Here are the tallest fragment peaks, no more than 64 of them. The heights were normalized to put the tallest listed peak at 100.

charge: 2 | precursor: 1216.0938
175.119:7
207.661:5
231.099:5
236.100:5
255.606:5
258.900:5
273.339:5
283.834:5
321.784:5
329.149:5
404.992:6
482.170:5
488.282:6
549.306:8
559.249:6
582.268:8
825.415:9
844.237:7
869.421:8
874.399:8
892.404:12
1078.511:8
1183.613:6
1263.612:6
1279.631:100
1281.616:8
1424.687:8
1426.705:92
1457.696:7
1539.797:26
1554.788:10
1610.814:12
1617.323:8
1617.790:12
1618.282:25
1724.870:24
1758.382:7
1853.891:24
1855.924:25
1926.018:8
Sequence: LYTEAGADAIFPEALTSVEMFR, 90%
Formula: C110H167N25O35S | Monoisotopic mass: 2430.1777 Da | Error: -1.9 ppm | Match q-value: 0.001 | Protein match: Methylisocitrate lyase (Pden_1346, A1B1Q6) | Location: 181-202 | Precursor neutral mass: 2430.173 Da | Residues whose order the peaks leave open: L1-A5, G6-D8, P12-L15, T16-V18, E19-F21
Peak assignments:
175.119:7 (y1)
207.661:5 (?)
231.099:5 (internal TE)
236.100:5 (?)
255.606:5 (?)
258.900:5 (?)
273.339:5 (?)
283.834:5 (?)
321.784:5 (?)
329.149:5 (?)
404.992:6 (?)
482.170:5 (?)
488.282:6 (?)
549.306:8 (?)
559.249:6 (?)
582.268:8 (y4)
825.415:9 (?)
844.237:7 (?)
869.421:8 (y7)
874.399:8 (b9-H2O)
892.404:12 (b9)
1078.511:8 (?)
1183.613:6 (?)
1263.612:6 (?)
1279.631:100 (y11)
1281.616:8 (?)
1424.687:8 (?)
1426.705:92 (y12)
1457.696:7 (?)
1539.797:26 (y13)
1554.788:10 (?)
1610.814:12 (y14)
1617.323:8 (?)
1617.790:12 (?)
1618.282:25 (?)
1724.870:24 (?)
1758.382:7 (?)
1853.891:24 (y17)
1855.924:25 (?)
1926.018:8 (?)

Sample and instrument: The sample under study is from Paracoccus denitrificans SD1. Recorded for this sample: material: cells. Proteins were digested with trypsin. Mass spectrometer Orbitrap Exploris 480, fragmentation HCD.